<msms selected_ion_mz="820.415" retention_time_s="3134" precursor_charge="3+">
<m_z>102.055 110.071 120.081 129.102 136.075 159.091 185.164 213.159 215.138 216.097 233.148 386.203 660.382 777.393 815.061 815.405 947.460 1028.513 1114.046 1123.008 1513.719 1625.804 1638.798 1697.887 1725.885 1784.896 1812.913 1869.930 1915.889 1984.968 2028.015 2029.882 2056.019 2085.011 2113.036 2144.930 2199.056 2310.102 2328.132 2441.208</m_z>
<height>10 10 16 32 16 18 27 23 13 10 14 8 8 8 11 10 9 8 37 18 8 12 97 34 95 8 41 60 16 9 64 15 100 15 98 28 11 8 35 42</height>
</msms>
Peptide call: VALPRSC(cam)PSAGTRC(cam)LVSGWGNTL
Confidence: strong, 90%
Modifications: carbamidomethylation on C7 and carbamidomethylation on C14; Chemical formula: C104H171N33O32S2; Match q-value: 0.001; Source protein: trypsin (Prss3b, Q9CPN9); Location: 127-149; Organism: Mus musculus; Observed mass: 2458.223 Da
Fragment matches:
159.091: immonium W
185.164: int LV-CO
213.159: int LV
215.138: y2-H2O+
216.097: int NT
233.148: y2+
386.203: y4-H2O+
815.405: y8-H2O+
1028.513: b19++
1114.046: b21++
1513.719: b14+
1697.887: a16+
1725.885: b16+
1812.913: b17+
1869.930: b18+
2028.015: a19+
2056.019: b19+
2113.036: b20+
2310.102: b22-H2O+
2328.132: b22+

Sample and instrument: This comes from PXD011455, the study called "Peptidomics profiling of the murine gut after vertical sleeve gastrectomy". The sample material stems from Mus musculus. The study asks whether raised plasma GLP-1 and PYY after bariatric surgery come from changes in gut hormone production. Peptides were profiled in stomach, intestinal regions and pancreas of mice after vertical sleeve gastrectomy or sham surgery. Sample details: extract: 80% acetonitrile supernatant, HLB solid phase extraction, reduced and alkylated peptides. Digestion: none; peptides measured without protease treatment. Which instrument? Q Exactive.